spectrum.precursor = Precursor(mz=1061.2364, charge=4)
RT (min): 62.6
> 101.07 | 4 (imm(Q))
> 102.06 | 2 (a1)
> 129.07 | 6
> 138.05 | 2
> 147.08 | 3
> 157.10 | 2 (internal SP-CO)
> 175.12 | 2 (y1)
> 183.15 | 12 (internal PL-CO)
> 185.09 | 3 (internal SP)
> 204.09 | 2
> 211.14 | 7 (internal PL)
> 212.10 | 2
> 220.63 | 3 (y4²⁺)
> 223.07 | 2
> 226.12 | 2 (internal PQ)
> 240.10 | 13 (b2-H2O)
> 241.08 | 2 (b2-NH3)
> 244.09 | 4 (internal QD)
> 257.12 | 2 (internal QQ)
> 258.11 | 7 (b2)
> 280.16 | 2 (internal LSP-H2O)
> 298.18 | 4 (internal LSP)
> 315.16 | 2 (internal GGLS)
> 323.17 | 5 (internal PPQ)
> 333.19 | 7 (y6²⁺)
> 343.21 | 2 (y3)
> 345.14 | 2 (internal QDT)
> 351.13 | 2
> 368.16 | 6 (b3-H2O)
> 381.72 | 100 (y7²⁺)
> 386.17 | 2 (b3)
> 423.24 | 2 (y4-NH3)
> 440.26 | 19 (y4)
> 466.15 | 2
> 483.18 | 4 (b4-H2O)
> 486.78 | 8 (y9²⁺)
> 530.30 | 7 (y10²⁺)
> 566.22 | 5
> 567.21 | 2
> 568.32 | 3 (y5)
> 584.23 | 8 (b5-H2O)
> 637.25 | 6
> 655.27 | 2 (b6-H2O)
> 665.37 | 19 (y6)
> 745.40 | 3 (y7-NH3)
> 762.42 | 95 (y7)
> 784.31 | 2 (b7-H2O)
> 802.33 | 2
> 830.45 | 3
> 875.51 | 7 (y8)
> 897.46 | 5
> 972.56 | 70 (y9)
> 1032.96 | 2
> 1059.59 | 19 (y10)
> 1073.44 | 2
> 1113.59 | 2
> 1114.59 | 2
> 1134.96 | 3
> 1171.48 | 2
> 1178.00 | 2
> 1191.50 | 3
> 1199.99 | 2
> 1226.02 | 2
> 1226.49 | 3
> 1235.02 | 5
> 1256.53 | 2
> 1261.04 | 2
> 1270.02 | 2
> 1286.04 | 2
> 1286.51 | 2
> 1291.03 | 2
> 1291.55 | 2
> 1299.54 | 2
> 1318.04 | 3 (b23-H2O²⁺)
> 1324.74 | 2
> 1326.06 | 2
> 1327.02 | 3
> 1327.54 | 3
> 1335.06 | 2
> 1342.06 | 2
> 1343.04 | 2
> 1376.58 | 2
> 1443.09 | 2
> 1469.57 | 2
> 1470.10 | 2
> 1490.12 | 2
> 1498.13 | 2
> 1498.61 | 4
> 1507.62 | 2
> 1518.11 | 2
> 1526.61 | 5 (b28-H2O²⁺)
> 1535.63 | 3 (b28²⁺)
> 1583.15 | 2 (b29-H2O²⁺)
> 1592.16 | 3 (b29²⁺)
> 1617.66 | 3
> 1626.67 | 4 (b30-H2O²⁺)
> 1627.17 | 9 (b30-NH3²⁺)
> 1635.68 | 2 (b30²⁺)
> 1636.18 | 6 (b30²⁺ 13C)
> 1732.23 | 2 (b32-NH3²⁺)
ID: EQQDTAESSDDFGSQLRHDYVEDSSEGGLSPLPPQPPAR 90%
Molecular formula: C178H269N51O70
Monoisotopic mass: 4240.9057 Da
Mass error: +2.5 ppm
Share of listed intensity explained: 80%
Bonds covered: 12 of 38
Neutral mass: 4240.916 Da
Stretches of unproven order: E1-Q2, D4-G28, P37-A38

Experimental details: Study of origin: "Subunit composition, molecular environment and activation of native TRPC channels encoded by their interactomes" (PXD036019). Species in the dataset: Mus musculus and Rattus norvegicus. Sample details: material: brain plasma membrane-enriched fraction; genotype: TRPC1 knockout; treatment: affinity purification with anti-TRPC1 antibodies (1A+1B); extract: solubilised in ComplexioLyte CL-91. Enzyme: trypsin.